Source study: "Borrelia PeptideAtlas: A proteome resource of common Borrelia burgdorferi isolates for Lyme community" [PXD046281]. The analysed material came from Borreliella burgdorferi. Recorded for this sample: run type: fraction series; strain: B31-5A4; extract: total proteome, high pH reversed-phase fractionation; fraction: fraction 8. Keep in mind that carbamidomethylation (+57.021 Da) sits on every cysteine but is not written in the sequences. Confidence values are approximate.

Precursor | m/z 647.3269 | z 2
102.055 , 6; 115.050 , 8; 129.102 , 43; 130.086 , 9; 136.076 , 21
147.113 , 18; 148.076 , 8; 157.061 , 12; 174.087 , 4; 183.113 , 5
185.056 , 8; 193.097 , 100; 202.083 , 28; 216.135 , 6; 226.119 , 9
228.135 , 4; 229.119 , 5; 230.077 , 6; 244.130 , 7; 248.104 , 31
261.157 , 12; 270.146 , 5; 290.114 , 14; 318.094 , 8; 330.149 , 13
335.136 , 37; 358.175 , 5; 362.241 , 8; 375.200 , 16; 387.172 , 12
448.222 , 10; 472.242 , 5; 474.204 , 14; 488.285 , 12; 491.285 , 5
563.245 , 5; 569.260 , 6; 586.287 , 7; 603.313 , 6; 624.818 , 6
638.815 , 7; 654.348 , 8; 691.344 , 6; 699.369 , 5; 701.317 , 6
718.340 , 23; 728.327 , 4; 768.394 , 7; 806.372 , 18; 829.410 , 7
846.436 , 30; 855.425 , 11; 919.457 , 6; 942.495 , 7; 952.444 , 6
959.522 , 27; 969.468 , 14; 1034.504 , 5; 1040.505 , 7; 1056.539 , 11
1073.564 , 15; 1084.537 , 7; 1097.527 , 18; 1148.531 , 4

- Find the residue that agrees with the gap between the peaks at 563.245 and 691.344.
  Gap: 128.099 | Match: lysine (K) | Residue mass: 128.095

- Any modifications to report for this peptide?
  Yes, the peptide has acetylation on the N-terminus and oxidation on W8.

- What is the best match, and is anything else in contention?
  {"(+42.01)-FKGLDKDW(+15.99)NL": "99%"}

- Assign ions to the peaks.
  y3 448.222
y4 563.245
y5 691.344
y6 806.372
y7 919.457
b3 375.200
b4 488.285
b5 603.313
b7 846.436
y2-H2O 228.135
y2-NH3 229.119
b3-NH3 358.175
b5-NH3 586.287
b7-NH3 829.410
parent-NH3++ 638.815

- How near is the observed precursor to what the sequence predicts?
  From the calculated m/z, 647.3273, an error of -0.7 ppm follows.

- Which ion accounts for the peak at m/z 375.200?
  mz=375.200; ion=b3; description=the first 3 residues (FKG), charge 1+

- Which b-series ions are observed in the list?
  b3, b4, b5 and b7.

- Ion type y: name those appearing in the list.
  y3, y4, y5, y6 and y7.